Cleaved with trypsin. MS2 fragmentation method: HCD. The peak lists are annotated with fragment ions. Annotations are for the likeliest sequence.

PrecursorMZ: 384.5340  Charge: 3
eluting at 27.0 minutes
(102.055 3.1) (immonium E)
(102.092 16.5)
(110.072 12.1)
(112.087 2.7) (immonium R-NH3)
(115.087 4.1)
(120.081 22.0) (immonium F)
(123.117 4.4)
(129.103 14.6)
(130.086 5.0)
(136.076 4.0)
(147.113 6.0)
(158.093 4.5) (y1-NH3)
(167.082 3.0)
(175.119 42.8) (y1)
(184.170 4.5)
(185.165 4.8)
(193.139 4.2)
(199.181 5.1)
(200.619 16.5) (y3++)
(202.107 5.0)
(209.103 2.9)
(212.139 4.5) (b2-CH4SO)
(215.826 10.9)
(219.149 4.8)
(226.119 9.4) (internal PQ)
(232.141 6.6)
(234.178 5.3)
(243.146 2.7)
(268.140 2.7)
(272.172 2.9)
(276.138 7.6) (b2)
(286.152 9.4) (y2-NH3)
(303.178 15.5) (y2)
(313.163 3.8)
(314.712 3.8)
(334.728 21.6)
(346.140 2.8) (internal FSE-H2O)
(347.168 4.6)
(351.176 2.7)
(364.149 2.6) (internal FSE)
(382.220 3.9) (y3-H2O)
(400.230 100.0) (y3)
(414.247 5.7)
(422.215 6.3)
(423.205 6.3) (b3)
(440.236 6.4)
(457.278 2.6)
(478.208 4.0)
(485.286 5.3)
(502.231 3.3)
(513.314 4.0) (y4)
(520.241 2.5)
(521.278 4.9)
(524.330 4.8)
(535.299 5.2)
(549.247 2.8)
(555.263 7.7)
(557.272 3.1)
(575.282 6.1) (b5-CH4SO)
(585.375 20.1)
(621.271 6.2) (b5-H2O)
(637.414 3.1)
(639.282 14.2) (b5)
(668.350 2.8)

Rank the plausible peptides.
M(ox)KFSEIPQR (secure, 98%)

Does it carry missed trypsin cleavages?
1: after K2.

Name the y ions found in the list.
y1, y2, y3 and y4.